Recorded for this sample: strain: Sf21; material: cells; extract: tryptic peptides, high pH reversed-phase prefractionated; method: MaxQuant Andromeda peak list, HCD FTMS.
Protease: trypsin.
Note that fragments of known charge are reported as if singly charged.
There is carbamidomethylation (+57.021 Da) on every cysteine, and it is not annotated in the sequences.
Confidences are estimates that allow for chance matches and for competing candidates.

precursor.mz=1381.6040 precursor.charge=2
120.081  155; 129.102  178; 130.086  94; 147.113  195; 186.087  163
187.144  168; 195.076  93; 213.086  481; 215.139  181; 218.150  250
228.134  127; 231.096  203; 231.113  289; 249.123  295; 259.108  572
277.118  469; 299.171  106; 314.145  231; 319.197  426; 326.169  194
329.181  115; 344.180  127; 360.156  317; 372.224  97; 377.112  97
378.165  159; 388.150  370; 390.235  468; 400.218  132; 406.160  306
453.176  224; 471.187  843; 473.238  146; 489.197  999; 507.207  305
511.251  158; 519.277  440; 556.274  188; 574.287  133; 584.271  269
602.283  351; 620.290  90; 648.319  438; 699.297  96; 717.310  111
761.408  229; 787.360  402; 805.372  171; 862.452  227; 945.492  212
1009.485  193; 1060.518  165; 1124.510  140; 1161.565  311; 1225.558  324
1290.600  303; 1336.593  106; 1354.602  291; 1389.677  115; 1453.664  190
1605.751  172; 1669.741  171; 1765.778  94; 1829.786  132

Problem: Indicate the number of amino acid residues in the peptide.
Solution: The peptide is 24 residues long.

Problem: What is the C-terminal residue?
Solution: K, lysine.

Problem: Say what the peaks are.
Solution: 147.113 (y1 +K), 218.150 (y2 +A), 319.197 (y3 +T), 390.235 (y4 +A), 519.277 (y5 +E), 648.319 (y6 +E), 761.408 (y7 +L), 862.452 (y8 +T), 1009.485 (y9 +M(ox)), 1124.510 (y10 +D), 1225.558 (y11 +T), 1354.602 (y12 +E), 1453.664 (y13 +V), 1669.741 (y15 +SE), 1829.786 (y16 +C), 277.118 (b2 +EF), 406.160 (b3 +E), 507.207 (b4 +T), 620.290 (b5 +I), 805.372 (b7 +NA), 129.102 (y1-H2O), 130.086 (y1-NH3), 372.224 (y4-H2O), 945.492 (y9-CH4SO), 1060.518 (y10-CH4SO), 1161.565 (y11-CH4SO), 1290.600 (y12-CH4SO), 1336.593 (y12-H2O), 1389.677 (y13-CH4SO), 1605.751 (y15-CH4SO), 1765.778 (y16-CH4SO), 259.108 (b2-H2O), 388.150 (b3-H2O), 489.197 (b4-H2O), 602.283 (b5-H2O), 717.310 (b6-NH3), 787.360 (b7-H2O), 249.123 (a2), 378.165 (a3), 186.087 (int(NA)), 187.144 (int(TI-CO)), 213.086 (int(ET-H2O)), 215.139 (int(TI)), 228.134 (int(IN)), 231.096 (int(ET)), 299.171 (int(INA)), 314.145 (int(NAQ)), 326.169 (int(ETI-H2O)), 329.181 (int(TIN)), 344.180 (int(ETI)), 377.112 (int(CSE)), 400.218 (int(TINA)), 120.081 (Imm-F)

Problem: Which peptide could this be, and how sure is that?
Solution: EFETINAQCSEVETDM(ox)TLEEATAK (almost certain, 99%)

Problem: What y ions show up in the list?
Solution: y1, y2, y3, y4, y5, y6, y7, y8, y9, y10, y11, y12, y13, y15 and y16.